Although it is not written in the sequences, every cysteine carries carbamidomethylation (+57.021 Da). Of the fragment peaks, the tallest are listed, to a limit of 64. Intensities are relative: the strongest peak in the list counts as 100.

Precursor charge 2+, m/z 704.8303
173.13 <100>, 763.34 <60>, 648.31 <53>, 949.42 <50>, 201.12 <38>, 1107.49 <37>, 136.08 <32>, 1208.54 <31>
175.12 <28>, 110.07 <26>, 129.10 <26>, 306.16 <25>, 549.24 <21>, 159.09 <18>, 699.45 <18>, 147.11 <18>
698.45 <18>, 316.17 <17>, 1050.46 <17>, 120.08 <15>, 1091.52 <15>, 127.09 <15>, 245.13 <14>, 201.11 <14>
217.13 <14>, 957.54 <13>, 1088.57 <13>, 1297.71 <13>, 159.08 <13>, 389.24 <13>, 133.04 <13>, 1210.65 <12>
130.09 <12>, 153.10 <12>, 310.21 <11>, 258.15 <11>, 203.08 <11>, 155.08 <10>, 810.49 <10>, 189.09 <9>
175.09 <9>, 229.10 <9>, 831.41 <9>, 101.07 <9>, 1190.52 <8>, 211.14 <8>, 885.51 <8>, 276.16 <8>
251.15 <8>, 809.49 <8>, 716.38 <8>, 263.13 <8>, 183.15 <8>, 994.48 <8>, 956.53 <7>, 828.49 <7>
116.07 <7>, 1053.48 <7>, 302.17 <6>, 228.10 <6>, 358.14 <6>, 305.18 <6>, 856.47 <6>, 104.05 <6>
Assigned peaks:
  104.05 M immonium
  159.08 int TG
  159.09 W immonium
  173.13 a2
  175.12 y1
  201.12 b2
  302.17 b3
  306.16 y2
  549.24 y4
  648.31 y5
  763.34 y6
  949.42 y7
  1050.46 y8
  1107.49 y9
  1190.52 y10-H2O
  1208.54 y10
Peptide candidates:
1. SLTGTWDVNEMR - secure
Precursor mass error: +0.6 ppm
Cleavages seen: 9 of 11
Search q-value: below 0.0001
Order taken from the database: S1-L2, N9-E10

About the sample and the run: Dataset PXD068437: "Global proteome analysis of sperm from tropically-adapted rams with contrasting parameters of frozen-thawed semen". The sample is from Ovis aries. Label-free shotgun proteomics of sperm from tropically adapted hair rams classified as high or low semen freezability based on the loss of post-thaw motility. Each ram contributed two pooled sperm samples, from odd- and even-numbered collection days, each run in technical duplicate. The aim was to find proteins linked to sperm cryotolerance. Sample conditions: strain: hair sheep. The proteins were cleaved with trypsin. Instrument for these spectra: Q Exactive Plus.